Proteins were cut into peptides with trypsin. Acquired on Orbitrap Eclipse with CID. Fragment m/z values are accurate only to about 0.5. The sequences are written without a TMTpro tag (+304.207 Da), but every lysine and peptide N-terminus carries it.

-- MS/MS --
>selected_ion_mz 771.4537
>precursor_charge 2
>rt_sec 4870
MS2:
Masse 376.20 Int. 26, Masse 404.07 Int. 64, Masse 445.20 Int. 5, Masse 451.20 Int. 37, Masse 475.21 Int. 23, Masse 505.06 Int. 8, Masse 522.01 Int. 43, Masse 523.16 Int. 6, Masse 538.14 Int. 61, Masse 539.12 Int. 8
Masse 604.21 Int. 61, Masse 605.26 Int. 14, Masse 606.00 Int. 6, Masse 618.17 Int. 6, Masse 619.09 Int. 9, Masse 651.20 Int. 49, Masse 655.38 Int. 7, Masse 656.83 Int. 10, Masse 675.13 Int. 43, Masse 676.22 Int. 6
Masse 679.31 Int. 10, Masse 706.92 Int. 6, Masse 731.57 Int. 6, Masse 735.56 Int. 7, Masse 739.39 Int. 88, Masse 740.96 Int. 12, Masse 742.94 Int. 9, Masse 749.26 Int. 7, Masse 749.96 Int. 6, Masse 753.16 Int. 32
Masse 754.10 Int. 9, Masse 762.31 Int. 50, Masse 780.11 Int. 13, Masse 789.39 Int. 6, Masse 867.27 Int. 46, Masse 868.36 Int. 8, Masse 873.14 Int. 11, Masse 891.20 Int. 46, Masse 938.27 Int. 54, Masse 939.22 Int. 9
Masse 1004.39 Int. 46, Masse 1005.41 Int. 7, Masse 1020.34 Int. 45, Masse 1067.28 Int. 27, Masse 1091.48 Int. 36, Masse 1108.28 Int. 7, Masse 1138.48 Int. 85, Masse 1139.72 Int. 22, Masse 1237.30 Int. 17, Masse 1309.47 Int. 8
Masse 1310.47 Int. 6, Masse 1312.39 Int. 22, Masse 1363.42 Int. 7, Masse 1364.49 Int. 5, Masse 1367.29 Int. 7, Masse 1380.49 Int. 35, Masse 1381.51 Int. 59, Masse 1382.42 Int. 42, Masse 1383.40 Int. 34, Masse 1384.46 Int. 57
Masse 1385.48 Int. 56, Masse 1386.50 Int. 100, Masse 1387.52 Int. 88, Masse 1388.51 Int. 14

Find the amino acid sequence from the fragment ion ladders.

The precursor m/z of 771.4537 at charge 2+ translates to a neutral mass of 1540.893 Da.

y series | from C-terminus | start H2O + H+ (19.018):
y1 451.20: +432.18 = K(+304.21)
y2 538.14: +86.94 = S
y3 651.20: +113.06 = L/I
y5 867.27: +216.07 = a gap that could be C + L/I, or D + T, or E + S
y6 938.27: +71.00 = A
y7 1067.28: +129.01 = E
y8 1138.48: +71.20 = A
How far from the last y ion to MH+? 403.42 = V with the terminal +304.21

b series, N-terminal residue first, counted from a proton (1.007):
b1 404.07: +403.06 = V with the terminal +304.21
b2 475.21: +71.14 = A
b3 604.21: +129.00 = E
b4 675.13: +70.92 = A
b6 891.20: +216.07 = a gap that could be C + L/I, or D + T, or E + S
b7 1004.39: +113.19 = L/I
b8 1091.48: +87.09 = S
Going from the last b ion to the whole peptide (MH+ minus water): 432.41 = K(+304.21)

Result: VAEA<216.07>LSK, incomplete where a mass is shown. Mass does not tell L from I, so L stands for either.

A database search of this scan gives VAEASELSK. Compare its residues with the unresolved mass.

216.07 Da is SE, whose residues add up to 216.075.
The whole peptide comes to 1540.896 Da, against 1540.893 measured.

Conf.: high, 99%
Identified fragments:
1138.48 → y8
404.07 → b1
604.21 → b3
538.14 → y2
938.27 → y6
651.20 → y3
891.20 → b6
867.27 → y5
1004.39 → b7
675.13 → b4
451.20 → y1
1091.48 → b8
1067.28 → y7
376.20 → a1
475.21 → b2
605.26 → b3 isotope
939.22 → y6 isotope
539.12 → y2 isotope
868.36 → y5 isotope
1005.41 → b7 isotope
676.22 → b4 isotope